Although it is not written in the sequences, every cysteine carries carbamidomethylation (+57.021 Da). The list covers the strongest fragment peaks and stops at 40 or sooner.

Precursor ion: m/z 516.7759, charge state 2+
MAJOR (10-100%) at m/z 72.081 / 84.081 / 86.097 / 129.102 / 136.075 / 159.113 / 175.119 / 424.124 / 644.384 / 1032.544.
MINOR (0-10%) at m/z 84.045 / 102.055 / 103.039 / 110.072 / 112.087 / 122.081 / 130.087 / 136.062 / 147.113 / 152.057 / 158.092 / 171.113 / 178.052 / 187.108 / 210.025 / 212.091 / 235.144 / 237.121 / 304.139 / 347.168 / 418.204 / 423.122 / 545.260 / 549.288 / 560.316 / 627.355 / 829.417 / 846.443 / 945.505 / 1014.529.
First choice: SVSDAELRR
Confidence in the match: 0.98
Formula: C41H73N15O16
Explained intensity: 60%
Bond coverage: 4 of 8
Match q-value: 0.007
Precursor neutral mass: 1031.537 Da
Order taken from the database: S3-D4, A5-R8
Annotation: 175.12 [y1+] | 644.38 [y5+] | 846.44 [y7+] | 945.51 [y8+] | 187.11 [b2+] | 158.09 [y1-NH3+] | 627.36 [y5-NH3+] | 829.42 [y7-NH3+] | 159.11 [a2+] | 1032.54 [parent+] | 72.08 [imm V] | 84.05 [imm E-H2O] | 86.10 [imm L/I] | 102.06 [imm E] | 112.09 [imm R-NH3]

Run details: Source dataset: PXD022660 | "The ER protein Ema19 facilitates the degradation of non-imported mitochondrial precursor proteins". The study covers Chlamydomonas reinhardtii and Saccharomyces cerevisiae. Conditions of this sample: material: cell lysate; medium: full medium with 2% glucose; extract: GFP-Trap co-immunoprecipitation, on-bead tryptic digest. The sample was digested using trypsin. Spectra from Q Exactive HF. Processing: isotope clusters collapsed and converted to charge 1; other peaks left as measured.